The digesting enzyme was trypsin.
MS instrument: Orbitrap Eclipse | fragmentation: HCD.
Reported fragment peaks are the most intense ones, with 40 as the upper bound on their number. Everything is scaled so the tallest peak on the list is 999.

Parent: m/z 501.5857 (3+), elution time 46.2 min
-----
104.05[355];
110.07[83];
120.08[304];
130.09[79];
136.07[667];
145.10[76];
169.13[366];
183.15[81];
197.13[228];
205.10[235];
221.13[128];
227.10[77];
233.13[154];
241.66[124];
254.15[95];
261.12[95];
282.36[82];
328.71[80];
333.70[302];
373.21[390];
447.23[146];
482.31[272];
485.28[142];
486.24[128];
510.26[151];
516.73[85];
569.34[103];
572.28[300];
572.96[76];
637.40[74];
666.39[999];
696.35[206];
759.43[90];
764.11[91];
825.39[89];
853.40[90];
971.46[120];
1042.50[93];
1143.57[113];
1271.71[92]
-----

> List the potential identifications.
YPVTAFQWHPEK
P(correct): 99%
Next best: none in contention

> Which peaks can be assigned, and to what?
373.21 [y3], 510.26 [y4], 696.35 [y5], 971.46 [y7], 486.24 [y7^2+], 1042.50 [y8], 1143.57 [y9], 572.28 [y9^2+], 447.23 [y11^3+], 261.12 [b2], 130.09 [y1-NH3], 233.13 [a2], 110.07 [immonium H], 120.08 [immonium F], 136.07 [immonium Y]